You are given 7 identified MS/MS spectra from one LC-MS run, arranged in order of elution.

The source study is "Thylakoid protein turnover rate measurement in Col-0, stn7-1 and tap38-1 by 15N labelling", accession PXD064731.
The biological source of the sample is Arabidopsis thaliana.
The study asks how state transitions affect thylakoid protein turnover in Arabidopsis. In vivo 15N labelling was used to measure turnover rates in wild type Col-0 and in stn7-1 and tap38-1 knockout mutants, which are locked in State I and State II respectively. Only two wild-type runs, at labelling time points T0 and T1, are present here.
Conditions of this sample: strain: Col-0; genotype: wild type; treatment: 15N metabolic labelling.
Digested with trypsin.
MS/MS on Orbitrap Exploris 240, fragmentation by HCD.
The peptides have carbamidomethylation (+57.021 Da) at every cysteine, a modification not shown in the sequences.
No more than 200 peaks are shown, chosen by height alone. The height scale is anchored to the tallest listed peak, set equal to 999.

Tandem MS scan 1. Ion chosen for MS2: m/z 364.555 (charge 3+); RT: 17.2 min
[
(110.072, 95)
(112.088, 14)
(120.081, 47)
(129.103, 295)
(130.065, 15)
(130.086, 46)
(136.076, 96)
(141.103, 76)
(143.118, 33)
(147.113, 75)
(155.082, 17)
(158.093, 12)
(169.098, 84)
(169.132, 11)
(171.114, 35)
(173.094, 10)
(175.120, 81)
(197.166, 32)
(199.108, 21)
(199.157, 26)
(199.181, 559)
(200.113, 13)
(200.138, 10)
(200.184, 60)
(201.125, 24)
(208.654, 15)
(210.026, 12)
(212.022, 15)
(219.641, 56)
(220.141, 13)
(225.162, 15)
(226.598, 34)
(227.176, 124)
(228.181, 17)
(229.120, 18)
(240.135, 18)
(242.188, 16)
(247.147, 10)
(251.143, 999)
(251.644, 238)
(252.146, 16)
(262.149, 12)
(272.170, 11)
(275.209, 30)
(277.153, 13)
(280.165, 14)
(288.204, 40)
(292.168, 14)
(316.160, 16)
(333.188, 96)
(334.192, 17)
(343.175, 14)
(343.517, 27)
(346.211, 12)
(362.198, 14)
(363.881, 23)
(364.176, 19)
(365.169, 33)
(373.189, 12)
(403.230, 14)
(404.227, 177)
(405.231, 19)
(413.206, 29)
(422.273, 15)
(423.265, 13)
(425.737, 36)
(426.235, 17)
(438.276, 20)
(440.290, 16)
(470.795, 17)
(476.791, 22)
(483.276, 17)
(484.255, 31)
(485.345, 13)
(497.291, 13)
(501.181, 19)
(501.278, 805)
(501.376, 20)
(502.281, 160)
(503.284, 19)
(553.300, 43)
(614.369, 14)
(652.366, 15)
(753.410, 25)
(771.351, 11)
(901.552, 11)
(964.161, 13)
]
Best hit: KLPTVDYKK, highly likely
Mods: none; Bonds covered: 7 of 8; Taxon: Arabidopsis thaliana; Precursor neutral mass: 1090.643 Da
Peaks accounted for: {"129.103": "y1-H2O", "130.086": "y1-NH3", "136.076": "imm(Y)", "147.113": "y1", "219.641": "y3++", "220.141": "y3++ iso1", "225.162": "b2-NH3", "242.188": "b2", "275.209": "y2", "277.153": "y4++", "422.273": "b4-H2O", "423.265": "b4-NH3", "425.737": "y7++", "426.235": "y7++ iso1", "438.276": "y3", "440.290": "b4", "553.300": "y4", "652.366": "y5", "753.410": "y6"}

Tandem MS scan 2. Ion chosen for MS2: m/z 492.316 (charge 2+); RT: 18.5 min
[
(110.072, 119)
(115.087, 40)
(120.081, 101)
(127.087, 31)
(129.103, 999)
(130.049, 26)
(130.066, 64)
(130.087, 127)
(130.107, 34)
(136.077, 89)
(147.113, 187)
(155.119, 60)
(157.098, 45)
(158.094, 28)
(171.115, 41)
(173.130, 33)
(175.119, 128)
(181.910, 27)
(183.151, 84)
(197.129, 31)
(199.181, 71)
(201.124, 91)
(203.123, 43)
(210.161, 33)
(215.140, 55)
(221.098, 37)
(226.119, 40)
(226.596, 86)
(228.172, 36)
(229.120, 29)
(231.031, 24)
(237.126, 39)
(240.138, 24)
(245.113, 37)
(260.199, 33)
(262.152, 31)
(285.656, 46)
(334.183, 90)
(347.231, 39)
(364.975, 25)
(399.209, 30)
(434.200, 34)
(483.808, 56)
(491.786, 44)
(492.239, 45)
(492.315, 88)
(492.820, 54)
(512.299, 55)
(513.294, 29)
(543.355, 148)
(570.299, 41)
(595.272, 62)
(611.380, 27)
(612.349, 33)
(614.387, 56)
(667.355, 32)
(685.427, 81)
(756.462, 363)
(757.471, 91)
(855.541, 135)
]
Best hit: KVAAAPVSIK, almost certain
Mods: none; Bonds covered: 8 of 9; Precursor neutral mass: 982.617 Da
Peaks accounted for: {"129.103": "y1-H2O", "130.087": "y1-NH3", "147.113": "y1", "210.161": "b2-H2O", "228.172": "b2", "260.199": "y2", "347.231": "y3", "483.808": "parent-NH3++", "492.315": "parent++", "492.820": "parent++ iso1", "543.355": "y5", "614.387": "y6", "685.427": "y7", "756.462": "y8", "757.471": "y8 iso1", "855.541": "y9"}

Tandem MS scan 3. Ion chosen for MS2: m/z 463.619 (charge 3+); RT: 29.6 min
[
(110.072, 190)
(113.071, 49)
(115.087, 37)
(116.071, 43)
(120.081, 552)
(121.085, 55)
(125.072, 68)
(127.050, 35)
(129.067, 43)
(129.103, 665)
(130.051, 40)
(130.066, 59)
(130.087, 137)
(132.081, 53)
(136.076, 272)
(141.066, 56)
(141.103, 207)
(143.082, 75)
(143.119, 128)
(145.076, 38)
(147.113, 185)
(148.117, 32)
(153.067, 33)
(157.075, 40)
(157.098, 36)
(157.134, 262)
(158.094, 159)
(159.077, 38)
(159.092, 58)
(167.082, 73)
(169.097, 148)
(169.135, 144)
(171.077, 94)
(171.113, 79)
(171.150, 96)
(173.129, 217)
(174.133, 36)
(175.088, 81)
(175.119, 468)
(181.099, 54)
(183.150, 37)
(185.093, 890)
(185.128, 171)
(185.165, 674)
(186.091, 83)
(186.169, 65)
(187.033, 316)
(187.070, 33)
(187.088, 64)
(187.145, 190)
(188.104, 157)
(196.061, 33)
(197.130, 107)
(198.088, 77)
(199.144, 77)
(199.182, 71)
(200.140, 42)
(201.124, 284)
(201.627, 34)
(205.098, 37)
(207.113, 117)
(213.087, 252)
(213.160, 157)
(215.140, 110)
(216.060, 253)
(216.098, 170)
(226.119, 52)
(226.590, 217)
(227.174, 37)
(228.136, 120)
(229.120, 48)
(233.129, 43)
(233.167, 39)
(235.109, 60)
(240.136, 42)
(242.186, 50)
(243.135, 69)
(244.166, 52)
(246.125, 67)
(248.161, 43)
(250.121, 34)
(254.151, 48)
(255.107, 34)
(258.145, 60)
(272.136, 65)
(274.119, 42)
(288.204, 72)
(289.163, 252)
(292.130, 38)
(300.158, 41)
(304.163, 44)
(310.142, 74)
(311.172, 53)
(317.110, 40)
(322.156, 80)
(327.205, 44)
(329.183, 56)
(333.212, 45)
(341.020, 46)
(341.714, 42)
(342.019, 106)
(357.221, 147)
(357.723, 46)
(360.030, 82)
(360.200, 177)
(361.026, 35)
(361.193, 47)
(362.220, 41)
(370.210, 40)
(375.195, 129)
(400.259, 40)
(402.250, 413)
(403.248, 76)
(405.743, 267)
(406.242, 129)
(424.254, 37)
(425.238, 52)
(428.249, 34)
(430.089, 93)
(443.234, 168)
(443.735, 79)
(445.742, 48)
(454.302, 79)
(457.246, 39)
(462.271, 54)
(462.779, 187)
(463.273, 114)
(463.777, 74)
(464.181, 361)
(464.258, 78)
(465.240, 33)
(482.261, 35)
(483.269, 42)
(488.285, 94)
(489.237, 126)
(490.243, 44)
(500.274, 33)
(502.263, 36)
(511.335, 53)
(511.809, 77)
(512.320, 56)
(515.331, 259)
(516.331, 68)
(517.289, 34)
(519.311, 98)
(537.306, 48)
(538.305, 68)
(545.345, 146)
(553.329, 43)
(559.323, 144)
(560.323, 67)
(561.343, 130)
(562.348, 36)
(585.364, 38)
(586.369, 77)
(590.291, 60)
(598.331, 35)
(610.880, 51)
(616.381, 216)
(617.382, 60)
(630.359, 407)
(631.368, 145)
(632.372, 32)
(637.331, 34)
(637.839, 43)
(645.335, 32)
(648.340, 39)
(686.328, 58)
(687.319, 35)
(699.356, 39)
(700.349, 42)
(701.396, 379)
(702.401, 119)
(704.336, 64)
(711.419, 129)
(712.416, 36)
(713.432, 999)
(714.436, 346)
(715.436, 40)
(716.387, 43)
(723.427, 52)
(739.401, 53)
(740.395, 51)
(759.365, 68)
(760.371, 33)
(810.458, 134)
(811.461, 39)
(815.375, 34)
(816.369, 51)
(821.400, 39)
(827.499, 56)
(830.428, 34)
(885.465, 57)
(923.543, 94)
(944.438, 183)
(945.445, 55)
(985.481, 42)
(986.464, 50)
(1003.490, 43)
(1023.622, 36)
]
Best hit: APVVVISHQAVLR, highly likely
Mods: none; Bonds covered: 9 of 12; Precursor neutral mass: 1387.835 Da
Peaks accounted for: {"110.072": "imm(H)", "141.103": "a2", "158.094": "y1-NH3", "169.097": "b2", "175.119": "y1", "288.204": "y2", "362.220": "y6++", "511.809": "y9++", "561.343": "y10++", "586.369": "y5", "610.880": "y11++", "723.427": "y6", "810.458": "y7", "811.461": "y7 iso1", "923.543": "y8"}

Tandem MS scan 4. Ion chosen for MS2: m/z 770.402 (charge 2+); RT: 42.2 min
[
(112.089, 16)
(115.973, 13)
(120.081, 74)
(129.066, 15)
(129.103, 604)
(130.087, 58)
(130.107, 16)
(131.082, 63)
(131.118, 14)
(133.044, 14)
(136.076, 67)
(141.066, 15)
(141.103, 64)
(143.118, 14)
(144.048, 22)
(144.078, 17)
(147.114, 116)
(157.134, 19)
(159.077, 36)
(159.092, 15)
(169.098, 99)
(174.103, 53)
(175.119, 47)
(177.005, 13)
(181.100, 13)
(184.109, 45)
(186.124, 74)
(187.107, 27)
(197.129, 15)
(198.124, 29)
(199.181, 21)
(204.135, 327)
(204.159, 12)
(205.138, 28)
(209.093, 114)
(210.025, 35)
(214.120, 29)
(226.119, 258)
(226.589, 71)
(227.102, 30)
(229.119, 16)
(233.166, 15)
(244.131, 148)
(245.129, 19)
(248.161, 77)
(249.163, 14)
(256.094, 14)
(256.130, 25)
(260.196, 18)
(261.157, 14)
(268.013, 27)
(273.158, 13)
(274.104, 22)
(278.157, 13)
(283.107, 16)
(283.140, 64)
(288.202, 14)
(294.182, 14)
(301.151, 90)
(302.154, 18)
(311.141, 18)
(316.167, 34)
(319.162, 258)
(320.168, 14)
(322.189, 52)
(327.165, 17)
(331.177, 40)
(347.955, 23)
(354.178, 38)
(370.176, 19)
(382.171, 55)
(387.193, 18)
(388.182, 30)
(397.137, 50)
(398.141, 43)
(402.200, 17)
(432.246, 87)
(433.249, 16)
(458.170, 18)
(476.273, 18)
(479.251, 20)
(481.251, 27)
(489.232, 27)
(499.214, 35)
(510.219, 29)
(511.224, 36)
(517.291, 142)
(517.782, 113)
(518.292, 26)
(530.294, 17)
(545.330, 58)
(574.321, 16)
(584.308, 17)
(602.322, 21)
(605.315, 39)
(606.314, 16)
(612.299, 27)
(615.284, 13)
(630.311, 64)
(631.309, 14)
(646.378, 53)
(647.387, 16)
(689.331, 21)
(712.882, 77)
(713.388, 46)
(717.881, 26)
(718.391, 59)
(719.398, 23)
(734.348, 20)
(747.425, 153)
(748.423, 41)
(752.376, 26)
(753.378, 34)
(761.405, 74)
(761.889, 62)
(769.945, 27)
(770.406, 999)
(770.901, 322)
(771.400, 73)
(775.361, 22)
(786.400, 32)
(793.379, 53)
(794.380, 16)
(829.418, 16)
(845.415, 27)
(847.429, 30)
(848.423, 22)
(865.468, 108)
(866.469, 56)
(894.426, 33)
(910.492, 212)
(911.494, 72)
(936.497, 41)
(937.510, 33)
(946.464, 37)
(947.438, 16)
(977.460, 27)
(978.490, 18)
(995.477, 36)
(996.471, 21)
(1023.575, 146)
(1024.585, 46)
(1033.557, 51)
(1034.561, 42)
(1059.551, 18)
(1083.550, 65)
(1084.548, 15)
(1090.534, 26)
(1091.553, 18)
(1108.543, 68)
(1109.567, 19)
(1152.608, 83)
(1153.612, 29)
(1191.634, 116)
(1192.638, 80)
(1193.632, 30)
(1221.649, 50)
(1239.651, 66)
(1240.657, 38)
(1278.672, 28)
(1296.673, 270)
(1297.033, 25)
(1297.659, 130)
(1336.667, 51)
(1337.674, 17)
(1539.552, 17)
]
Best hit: DKGSELYTTLIDGK, almost certain
Mods: none; Bonds covered: 13 of 13; Precursor neutral mass: 1538.789 Da
Peaks accounted for: {"129.103": "y1-H2O", "130.087": "y1-NH3", "130.107": "y1-H2O iso1", "136.076": "imm(Y)", "147.114": "y1", "186.124": "y2-H2O", "187.107": "y2-NH3", "204.135": "y2", "205.138": "y2 iso1", "226.119": "b2-H2O", "227.102": "b2-NH3", "229.119": "int. ID", "244.131": "b2", "256.094": "int. GSE-H2O", "273.158": "a3", "274.104": "int. GSE", "283.140": "b3-H2O", "301.151": "b3", "302.154": "b3 iso1", "319.162": "y3", "320.168": "y3 iso1", "370.176": "b4-H2O", "388.182": "b4", "402.200": "int. KGSE", "432.246": "y4", "433.249": "y4 iso1", "479.251": "int. LYTT", "489.232": "b9-H2O++", "499.214": "b5-H2O", "545.330": "y5", "602.322": "b11-H2O++", "612.299": "b6-H2O", "630.311": "b6", "631.309": "b6 iso1", "646.378": "y6", "647.387": "y6 iso1", "712.882": "y13++", "713.388": "y13++ iso1", "747.425": "y7", "748.423": "y7 iso1", "761.889": "parent-NH3++", "770.406": "parent++", "770.901": "parent++ iso1", "771.400": "parent++ iso2", "775.361": "b7-H2O", "793.379": "b7", "794.380": "b7 iso1", "894.426": "b8", "910.492": "y8", "911.494": "y8 iso1", "977.460": "b9-H2O", "995.477": "b9", "996.471": "b9 iso1", "1023.575": "y9", "1024.585": "y9 iso1", "1090.534": "b10-H2O", "1108.543": "b10", "1152.608": "y10", "1153.612": "y10 iso1", "1221.649": "b11", "1239.651": "y11", "1240.657": "y11 iso1", "1278.672": "y12-H2O", "1296.673": "y12", "1336.667": "b12", "1337.674": "b12 iso1"}

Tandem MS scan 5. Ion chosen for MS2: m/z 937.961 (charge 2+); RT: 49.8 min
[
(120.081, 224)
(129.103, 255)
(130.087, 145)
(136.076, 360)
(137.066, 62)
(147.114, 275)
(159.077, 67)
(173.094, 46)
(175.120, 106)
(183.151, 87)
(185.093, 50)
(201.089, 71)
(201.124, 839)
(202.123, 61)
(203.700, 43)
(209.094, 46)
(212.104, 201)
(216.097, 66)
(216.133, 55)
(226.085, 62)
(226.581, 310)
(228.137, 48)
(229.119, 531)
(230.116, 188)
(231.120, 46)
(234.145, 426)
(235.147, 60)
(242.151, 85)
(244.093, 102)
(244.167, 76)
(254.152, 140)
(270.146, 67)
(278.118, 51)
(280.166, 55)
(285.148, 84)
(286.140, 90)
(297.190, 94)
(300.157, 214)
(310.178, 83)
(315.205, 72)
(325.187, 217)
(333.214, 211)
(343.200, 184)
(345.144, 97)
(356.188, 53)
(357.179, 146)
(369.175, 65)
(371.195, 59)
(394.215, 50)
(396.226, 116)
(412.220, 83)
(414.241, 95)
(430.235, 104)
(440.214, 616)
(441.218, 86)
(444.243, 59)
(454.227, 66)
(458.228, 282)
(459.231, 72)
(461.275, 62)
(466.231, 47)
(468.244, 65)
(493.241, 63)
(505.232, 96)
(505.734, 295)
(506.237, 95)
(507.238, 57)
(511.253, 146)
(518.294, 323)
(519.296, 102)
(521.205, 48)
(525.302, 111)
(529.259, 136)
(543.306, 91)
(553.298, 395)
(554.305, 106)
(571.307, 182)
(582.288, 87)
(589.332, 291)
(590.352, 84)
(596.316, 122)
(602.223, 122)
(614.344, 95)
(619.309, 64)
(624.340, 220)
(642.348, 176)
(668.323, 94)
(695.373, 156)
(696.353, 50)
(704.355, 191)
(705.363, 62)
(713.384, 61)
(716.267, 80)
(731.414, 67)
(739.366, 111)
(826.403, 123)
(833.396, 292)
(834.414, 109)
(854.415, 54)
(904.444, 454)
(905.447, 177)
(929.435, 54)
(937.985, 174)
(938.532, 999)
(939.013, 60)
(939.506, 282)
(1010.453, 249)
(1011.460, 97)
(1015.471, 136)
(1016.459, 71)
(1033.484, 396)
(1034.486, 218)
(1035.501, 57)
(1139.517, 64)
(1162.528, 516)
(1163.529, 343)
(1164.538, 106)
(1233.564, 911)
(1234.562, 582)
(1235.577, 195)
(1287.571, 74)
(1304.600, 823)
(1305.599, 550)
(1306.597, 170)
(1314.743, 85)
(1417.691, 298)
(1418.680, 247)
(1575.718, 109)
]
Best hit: DIAGTLAAEEAEDAGQVSK, almost certain
Mods: none; Bonds covered: 17 of 18; Precursor neutral mass: 1873.907 Da
Peaks accounted for: {"129.103": "y1-H2O", "130.087": "y1-NH3", "147.114": "y1", "159.077": "int. GT", "173.094": "int. AE-CO", "201.089": "int. AE", "201.124": "a2", "212.104": "int. AGT-H2O", "216.133": "y2-H2O", "228.137": "int. QV", "229.119": "b2", "230.116": "int. AGT", "231.120": "int. AGT iso1", "234.145": "y2", "235.147": "y2 iso1", "242.151": "int. IAG", "244.093": "int. DAG", "300.157": "b3", "315.205": "y3-H2O", "333.214": "y3", "343.200": "int. IAGT", "357.179": "b4", "440.214": "b5-H2O", "441.218": "b5-H2O iso1", "444.243": "y4-NH3", "458.228": "b5", "459.231": "b5 iso1", "461.275": "y4", "518.294": "y5", "519.296": "y5 iso1", "553.298": "b6-H2O", "554.305": "b6-H2O iso1", "571.307": "b6", "589.332": "y6", "624.340": "b7-H2O", "642.348": "b7", "695.373": "b8-H2O", "704.355": "y7", "705.363": "y7 iso1", "713.384": "b8", "833.396": "y8", "904.444": "y9", "905.447": "y9 iso1", "929.435": "parent-NH3++", "1015.471": "y10-H2O", "1016.459": "y10-NH3", "1033.484": "y10", "1034.486": "y10 iso1", "1162.528": "y11", "1163.529": "y11 iso1", "1164.538": "y11 iso2", "1233.564": "y12", "1234.562": "y12 iso1", "1287.571": "y13-NH3", "1304.600": "y13", "1305.599": "y13 iso1", "1306.597": "y13 iso2", "1417.691": "y14"}

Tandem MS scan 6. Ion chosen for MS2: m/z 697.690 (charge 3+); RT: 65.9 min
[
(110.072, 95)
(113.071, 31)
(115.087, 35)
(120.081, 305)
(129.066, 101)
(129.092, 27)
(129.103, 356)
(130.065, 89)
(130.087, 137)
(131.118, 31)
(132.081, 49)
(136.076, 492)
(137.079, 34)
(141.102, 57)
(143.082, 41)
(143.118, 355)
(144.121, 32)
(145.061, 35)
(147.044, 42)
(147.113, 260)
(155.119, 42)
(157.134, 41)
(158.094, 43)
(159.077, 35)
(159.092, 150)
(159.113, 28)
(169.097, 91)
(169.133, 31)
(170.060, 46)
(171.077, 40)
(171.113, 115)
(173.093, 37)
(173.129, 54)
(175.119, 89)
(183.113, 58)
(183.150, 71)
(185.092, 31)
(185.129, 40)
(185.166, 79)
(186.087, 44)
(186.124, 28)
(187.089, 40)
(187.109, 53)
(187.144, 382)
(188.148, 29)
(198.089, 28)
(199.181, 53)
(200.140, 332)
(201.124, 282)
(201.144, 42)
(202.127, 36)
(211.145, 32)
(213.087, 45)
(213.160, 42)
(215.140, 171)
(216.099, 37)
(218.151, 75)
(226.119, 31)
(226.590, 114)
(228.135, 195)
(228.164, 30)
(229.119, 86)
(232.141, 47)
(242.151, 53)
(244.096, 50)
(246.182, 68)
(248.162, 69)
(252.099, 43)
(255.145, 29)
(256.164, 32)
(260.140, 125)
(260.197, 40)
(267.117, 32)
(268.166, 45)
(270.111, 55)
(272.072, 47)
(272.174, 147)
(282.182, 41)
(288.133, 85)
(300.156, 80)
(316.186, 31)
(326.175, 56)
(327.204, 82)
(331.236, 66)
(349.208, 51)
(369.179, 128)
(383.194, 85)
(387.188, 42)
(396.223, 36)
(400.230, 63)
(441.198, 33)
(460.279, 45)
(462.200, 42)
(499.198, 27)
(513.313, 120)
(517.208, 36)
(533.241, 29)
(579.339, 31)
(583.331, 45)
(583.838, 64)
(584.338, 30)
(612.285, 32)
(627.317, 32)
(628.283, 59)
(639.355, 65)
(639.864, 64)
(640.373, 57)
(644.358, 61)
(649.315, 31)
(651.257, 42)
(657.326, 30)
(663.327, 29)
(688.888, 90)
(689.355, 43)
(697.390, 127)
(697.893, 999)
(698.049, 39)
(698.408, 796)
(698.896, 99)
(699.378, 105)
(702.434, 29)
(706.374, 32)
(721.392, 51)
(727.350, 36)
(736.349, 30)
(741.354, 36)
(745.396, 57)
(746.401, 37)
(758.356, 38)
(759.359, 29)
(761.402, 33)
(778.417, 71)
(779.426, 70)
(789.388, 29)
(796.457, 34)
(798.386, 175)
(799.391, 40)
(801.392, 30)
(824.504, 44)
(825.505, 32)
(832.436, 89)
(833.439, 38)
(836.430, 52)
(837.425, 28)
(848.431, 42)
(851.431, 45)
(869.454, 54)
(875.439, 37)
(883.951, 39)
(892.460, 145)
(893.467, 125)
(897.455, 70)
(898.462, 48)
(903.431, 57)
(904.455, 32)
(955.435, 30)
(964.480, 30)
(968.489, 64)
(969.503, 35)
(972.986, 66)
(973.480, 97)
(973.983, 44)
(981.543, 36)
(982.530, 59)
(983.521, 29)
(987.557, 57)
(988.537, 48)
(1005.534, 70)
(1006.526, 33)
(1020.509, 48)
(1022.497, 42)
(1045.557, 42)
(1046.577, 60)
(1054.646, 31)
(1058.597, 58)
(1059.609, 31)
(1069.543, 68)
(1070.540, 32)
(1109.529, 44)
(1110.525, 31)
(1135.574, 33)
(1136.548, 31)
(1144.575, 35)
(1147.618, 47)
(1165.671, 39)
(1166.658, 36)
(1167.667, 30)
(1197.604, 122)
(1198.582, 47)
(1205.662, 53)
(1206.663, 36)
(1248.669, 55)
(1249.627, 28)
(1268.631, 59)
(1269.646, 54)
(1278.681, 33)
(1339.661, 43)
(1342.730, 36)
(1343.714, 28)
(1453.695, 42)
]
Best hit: ECVGALQAGSLLNGGDFAAIK, highly likely
Mods: only the fixed ones; Bonds covered: 10 of 20; Precursor neutral mass: 2090.048 Da
Peaks accounted for: {"120.081": "imm(F)", "129.103": "y1-H2O", "130.087": "y1-NH3", "147.113": "y1", "260.197": "y2", "272.072": "b2-H2O", "331.236": "y3", "499.198": "b5-H2O", "517.208": "b5", "612.285": "b6-H2O", "721.392": "y7", "758.356": "b7", "759.359": "b7 iso1", "778.417": "y8", "779.426": "y8 iso1", "875.439": "y9-NH3", "892.460": "y9", "893.467": "y9 iso1", "955.435": "b10-H2O", "1005.534": "y10", "1205.662": "y12", "1206.663": "y12 iso1"}

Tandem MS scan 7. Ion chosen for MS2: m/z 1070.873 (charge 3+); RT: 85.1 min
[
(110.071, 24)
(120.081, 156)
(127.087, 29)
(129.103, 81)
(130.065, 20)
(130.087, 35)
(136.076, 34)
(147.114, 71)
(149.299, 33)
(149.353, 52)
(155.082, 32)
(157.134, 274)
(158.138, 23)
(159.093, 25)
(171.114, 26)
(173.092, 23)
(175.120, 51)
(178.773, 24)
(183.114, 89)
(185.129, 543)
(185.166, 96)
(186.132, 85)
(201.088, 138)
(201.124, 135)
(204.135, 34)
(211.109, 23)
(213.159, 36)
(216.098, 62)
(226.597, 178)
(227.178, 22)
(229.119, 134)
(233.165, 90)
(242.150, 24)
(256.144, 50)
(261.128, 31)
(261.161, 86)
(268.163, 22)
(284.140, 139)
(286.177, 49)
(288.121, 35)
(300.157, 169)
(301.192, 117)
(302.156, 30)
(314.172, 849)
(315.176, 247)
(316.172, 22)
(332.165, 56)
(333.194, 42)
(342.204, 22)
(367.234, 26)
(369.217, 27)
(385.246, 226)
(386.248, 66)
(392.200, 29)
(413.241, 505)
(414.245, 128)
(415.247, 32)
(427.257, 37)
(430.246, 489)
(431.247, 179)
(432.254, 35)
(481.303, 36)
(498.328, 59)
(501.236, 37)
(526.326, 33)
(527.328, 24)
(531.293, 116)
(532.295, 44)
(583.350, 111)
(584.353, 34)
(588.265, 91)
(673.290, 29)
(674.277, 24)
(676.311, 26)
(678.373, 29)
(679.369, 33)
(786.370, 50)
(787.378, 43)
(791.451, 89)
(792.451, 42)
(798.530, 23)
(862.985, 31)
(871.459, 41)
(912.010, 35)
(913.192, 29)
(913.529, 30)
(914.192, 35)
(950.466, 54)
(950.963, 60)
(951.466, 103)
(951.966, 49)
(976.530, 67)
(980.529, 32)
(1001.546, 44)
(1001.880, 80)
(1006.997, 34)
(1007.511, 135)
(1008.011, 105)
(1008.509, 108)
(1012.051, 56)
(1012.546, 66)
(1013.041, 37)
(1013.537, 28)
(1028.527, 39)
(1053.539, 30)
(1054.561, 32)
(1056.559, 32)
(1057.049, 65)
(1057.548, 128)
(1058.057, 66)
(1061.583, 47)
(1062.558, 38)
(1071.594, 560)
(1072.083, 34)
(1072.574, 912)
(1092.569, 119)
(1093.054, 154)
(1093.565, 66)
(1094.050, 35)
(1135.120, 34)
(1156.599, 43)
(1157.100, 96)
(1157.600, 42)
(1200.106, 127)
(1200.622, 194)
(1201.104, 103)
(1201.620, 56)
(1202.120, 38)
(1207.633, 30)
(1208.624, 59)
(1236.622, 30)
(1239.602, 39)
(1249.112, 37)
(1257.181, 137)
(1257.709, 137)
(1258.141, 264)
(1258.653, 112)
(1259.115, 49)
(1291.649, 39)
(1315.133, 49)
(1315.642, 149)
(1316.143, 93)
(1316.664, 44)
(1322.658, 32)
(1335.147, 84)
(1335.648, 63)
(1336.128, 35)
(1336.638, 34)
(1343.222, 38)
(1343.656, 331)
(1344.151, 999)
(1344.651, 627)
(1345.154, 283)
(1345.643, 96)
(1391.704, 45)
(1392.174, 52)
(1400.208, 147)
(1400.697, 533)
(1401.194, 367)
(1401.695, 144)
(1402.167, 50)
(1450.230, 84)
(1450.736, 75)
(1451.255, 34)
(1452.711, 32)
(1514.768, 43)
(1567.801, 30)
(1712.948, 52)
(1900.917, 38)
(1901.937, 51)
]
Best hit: LAEVIGDDSQAVICATGFRPGFDIFTPWK, highly likely
Mods: only the fixed ones; Bonds covered: 13 of 28; Taxon: Arabidopsis thaliana; Precursor neutral mass: 3209.597 Da
Peaks accounted for: {"120.081": "imm(F)", "129.103": "y1-H2O", "130.087": "y1-NH3", "147.114": "y1", "157.134": "a2", "158.138": "a2 iso1", "159.093": "imm(W)", "185.129": "b2", "186.132": "b2 iso1", "286.177": "a3", "300.157": "int. AEV", "314.172": "b3", "315.176": "b3 iso1", "333.194": "y2", "342.204": "int. EVI", "385.246": "a4", "386.248": "a4 iso1", "413.241": "b4", "414.245": "b4 iso1", "415.247": "b4 iso2", "430.246": "y3", "431.247": "y3 iso1", "432.254": "y3 iso2", "498.328": "a5", "526.326": "b5", "527.328": "b5 iso1", "531.293": "y4", "532.295": "y4 iso1", "583.350": "b6", "584.353": "b6 iso1", "791.451": "y6", "792.451": "y6 iso1", "950.466": "y16++", "950.963": "y16++ iso1", "951.466": "y16++ iso2", "951.966": "y16++ iso3", "1053.539": "y8", "1567.801": "y13"}